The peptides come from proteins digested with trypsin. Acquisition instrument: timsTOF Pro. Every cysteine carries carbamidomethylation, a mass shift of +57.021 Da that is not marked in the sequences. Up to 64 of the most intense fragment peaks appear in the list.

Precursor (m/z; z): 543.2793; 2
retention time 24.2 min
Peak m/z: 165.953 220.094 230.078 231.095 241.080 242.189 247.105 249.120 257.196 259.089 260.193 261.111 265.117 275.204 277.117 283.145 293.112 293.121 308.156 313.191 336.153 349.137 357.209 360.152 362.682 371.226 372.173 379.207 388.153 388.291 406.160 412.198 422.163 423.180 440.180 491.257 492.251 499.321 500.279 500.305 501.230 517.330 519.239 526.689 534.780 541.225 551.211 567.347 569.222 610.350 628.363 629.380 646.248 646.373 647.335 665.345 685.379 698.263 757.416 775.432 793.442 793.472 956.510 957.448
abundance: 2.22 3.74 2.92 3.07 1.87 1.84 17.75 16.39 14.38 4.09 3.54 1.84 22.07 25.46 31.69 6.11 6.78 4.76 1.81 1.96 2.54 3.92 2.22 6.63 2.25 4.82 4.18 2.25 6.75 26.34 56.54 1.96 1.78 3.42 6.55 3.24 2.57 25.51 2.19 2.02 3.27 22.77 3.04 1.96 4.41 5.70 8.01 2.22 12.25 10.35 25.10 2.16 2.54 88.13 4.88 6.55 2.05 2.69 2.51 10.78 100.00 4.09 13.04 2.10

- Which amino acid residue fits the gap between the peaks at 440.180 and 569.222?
  The gap is 129.042, which matches glutamate (E), residue mass 129.043.

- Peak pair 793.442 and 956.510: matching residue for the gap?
  The difference is 163.068, which corresponds to tyrosine (Y), residue mass 163.063.

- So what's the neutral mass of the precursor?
  1084.544 Da, obtained as 2 × (m/z − 1.00728).

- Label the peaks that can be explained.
  793.442 is y_6, 646.373 is y_5, 406.160 is internal-FEE, 277.117 is internal-FE, 388.291 is y_3, 499.321 is y_4-H2O, 275.204 is y_2, 628.363 is y_5-H2O, 517.330 is y_4, 265.117 is a_2, 249.120 is internal-FE-CO, 257.196 is y_2-H2O, 956.510 is y_7, 569.222 is b_4, 775.432 is y_6-H2O, 551.211 is b_4-H2O, 293.112 is b_2, 440.180 is b_3, 541.225 is a_4, 371.226 is internal-EIK, 372.173 is internal-EEI, 519.239 is internal-FEEI, 698.263 is b_5, 500.305 is y_4-NH3

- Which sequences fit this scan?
  EYFEEIKK
Estimated probability: 99%